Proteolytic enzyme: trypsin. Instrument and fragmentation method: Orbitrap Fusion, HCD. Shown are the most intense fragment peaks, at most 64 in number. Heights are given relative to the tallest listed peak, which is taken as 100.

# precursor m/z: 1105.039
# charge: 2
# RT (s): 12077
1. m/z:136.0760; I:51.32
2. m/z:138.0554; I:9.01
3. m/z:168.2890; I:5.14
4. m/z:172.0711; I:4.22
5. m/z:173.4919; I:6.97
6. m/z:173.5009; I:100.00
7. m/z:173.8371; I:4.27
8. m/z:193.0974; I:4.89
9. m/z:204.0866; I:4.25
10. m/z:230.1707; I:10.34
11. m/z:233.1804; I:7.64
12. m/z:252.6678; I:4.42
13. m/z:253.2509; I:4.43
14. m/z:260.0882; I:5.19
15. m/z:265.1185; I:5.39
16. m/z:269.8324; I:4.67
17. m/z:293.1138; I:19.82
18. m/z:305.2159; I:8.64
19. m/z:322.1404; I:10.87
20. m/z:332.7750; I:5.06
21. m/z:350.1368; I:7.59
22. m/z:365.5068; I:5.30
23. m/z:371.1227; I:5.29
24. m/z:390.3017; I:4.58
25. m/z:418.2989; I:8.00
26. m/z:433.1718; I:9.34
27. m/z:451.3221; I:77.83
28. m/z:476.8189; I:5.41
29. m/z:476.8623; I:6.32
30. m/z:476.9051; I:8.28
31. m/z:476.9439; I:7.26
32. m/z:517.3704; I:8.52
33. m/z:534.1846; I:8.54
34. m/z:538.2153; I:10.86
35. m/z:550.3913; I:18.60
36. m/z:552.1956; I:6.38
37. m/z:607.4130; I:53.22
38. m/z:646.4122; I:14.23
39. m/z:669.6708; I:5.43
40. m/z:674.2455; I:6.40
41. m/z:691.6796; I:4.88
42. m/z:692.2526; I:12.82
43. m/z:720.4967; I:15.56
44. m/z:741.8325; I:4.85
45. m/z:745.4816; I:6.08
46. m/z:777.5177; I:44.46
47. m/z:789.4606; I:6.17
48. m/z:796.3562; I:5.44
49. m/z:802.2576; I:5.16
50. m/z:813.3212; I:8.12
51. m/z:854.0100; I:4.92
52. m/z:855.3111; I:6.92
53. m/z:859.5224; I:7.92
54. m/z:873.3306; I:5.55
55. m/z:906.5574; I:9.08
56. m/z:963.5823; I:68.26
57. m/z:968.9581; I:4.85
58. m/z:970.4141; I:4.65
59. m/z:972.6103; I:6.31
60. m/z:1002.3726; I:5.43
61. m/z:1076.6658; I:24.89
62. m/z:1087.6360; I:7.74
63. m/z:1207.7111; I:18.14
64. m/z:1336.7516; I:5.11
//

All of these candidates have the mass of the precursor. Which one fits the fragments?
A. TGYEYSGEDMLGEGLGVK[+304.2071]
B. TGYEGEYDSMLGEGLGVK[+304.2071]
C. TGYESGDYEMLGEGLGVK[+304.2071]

Best fit: C

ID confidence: near certain
Interpreted peaks: immonium Y 136.0760, int(SGD) 260.0882, int(YE-28) 265.1185, int(YE) 293.1138, whole tag 305.2159, b3 322.1404, int(GYE) 350.1368, b4-18 433.1718, y1 451.3221, b5 538.2153, y2 550.3913, y3 607.4130, b7-18 692.2526, y4 720.4967, y5 777.5177, b8-18 855.3111, b8 873.3306, y6 906.5574, y7 963.5823, b9 1002.3726, y8 1076.6658, y9 1207.7111, y10 1336.7516